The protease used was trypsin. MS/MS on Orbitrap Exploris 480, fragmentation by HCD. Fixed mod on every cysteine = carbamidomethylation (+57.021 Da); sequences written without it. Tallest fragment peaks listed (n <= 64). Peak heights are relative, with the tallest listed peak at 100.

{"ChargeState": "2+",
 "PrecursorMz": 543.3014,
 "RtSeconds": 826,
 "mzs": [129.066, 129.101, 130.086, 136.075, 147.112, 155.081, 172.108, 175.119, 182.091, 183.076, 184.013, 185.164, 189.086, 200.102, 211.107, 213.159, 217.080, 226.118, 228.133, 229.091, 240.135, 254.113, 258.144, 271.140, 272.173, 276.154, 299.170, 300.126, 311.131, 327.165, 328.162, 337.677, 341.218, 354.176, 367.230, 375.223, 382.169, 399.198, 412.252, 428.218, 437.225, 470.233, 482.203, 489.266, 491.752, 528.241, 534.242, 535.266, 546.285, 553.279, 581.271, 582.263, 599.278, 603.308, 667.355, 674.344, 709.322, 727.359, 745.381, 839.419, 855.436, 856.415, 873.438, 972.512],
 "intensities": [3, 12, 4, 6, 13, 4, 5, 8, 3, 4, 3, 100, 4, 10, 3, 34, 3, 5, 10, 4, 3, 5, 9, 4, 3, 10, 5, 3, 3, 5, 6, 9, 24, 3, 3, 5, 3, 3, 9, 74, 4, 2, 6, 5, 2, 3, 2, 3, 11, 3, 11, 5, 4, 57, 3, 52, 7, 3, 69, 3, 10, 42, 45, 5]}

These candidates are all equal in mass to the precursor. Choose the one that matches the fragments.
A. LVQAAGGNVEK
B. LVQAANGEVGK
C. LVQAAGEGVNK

A

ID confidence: 99%
Annotated peaks:
129.066 → int. AG
129.101 → y1-H2O
130.086 → y1-NH3
147.112 → y1
172.108 → int. QA-CO
185.164 → a2
200.102 → int. QA
213.159 → b2
228.133 → int. VQ
229.091 → int. GGN
258.144 → y2-H2O
271.140 → int. QAA
276.154 → y2
299.170 → int. VQA
300.126 → int. AGGN
328.162 → int. QAAG
337.677 → y7++
341.218 → b3
375.223 → y3
412.252 → b4
428.218 → y9-H2O++
437.225 → y9++
489.266 → y4
546.285 → y5
603.308 → y6
674.344 → y7
745.381 → y8
855.436 → y9-H2O
856.415 → y9-NH3
873.438 → y9
972.512 → y10